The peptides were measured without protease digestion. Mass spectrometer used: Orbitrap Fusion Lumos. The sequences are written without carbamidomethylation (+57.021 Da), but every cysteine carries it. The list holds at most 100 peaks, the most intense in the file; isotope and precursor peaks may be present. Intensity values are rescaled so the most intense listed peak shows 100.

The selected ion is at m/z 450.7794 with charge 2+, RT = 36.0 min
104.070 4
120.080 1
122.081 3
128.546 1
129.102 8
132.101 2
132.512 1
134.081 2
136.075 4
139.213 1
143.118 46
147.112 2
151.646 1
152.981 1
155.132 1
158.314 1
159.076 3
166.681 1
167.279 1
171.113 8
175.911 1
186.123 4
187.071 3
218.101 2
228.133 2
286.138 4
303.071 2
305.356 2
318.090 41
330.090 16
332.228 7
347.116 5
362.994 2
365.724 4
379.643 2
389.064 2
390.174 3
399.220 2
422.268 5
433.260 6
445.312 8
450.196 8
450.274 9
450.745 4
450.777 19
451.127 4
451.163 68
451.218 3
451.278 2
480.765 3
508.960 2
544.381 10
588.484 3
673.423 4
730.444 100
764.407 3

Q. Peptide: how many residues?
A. 9 residues long.

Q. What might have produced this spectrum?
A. GIGEVLGKK
Match probability: 99%
Competing matches: nothing close

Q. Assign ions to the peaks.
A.
ion	m/z
y(1)	147.112
y(3)	332.228
y(4)	445.312
y(5)	544.381
y(6)	673.423
y(7)	730.444
y(7)++	365.724
y(8)++	422.268
b(2)	171.113
b(3)	228.133
y(1)-H2O	129.102
a(2)	143.118
p++	450.777
internal GE-CO	159.076
internal GK	186.123
internal GE	187.071
internal GEV	286.138
internal IGEV	399.220